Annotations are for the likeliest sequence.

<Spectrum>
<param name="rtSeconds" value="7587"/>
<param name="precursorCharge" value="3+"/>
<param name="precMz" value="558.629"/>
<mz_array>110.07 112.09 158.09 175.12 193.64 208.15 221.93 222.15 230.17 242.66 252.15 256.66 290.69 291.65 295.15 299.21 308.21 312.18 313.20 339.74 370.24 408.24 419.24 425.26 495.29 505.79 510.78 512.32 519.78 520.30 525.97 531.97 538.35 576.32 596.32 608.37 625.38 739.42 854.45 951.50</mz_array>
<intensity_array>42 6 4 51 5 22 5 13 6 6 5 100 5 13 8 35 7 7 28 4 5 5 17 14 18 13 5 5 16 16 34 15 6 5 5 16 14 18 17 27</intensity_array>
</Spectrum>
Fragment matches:
* 175.12 = y1
* 312.18 = y2
* 425.26 = y3
* 538.35 = y4
* 625.38 = y5
* 739.42 = y6
* 854.45 = y7
* 951.50 = y8
* 193.64 = b1 2+
* 222.15 = b2 2+
* 158.09 = y1-NH3
* 295.15 = y2-NH3
* 408.24 = y3-NH3
* 512.32 = b3-H3PO4
* 256.66 = b3-H3PO4 2+
* 313.20 = b4-H3PO4 2+
* 419.24 = b6-H3PO4 2+
* 519.78 = b8-H3PO4 2+
* 576.32 = b9-H3PO4 2+
* 525.97 = prec-H3PO4 3+
* 110.07 = imm. H
* 112.09 = imm. R-NH3
* 230.17 = intact tag
Suggested sequence: [TMT6plex]-RGS[Phospho]LPDNSILHR (0.99)
PTMs: a TMT 6/10/11-plex tag on the N-terminus and phosphorylation on S3
Calculated monoisotopic mass: 1672.8613 Da
Intensity explained: 70%
Cleavages seen: 10 of 11
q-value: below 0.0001
Source protein: Sorbin and SH3 domain-containing protein 2 (Sorbs2, Q3UTJ2)
Measured neutral mass: 1672.865 Da

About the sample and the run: The sample was sourced from Mus musculus. Conditions of this sample: method: TMT labelled, phosphopeptide enrichment, LC-MS/MS. Proteins were proteolysed with trypsin. Fragmented by HCD.